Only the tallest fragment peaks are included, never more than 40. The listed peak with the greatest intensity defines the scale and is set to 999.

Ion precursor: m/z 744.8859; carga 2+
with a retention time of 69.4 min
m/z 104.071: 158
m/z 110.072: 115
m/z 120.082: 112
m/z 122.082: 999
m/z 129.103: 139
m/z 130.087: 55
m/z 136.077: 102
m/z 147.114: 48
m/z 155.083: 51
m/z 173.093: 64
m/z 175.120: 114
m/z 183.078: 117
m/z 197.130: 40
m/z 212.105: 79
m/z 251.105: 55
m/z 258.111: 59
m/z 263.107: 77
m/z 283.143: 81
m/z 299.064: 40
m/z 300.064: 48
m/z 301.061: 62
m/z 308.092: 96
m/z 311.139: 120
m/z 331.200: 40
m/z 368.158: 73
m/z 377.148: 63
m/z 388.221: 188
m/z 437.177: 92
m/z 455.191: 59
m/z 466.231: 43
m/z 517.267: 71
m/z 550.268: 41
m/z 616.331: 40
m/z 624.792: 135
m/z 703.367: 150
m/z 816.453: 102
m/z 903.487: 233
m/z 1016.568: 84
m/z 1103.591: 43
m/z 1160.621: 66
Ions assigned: y1 +K at 147.114, y3 +PS at 331.200, y4 +G at 388.221, y5 +E at 517.267, y6 +V at 616.331, y7 +S at 703.367, y8 +L at 816.453, y9 +S at 903.487, y10 +L at 1016.568, y11 +S at 1103.591, y12 +G at 1160.621, b3 +EAG at 258.111, y1-18 at 129.103, y1-17 at 130.087, b2-18 at 183.078, b4-18 at 311.139, b5-18 at 368.158, b6-18 at 455.191, a2 at 173.093
Best match: EAGAGSLSLSVEGPSK (99%)
Theoretical neutral mass: 1487.7468 Da | Precursor error: +7.0 ppm | Matched intensity: 40% | Bond coverage: 12 of 15 | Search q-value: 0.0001 | Observed mass: 1487.757 Da | Residues the ladder does not order: E1-G3, P14-S15

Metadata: The study covers Ixodes scapularis and Oryctolagus cuniculus. The sample: extract: urea protein extract, trypsin digest. Cleavage enzyme: trypsin. Note that the instrument was Q Exactive HF.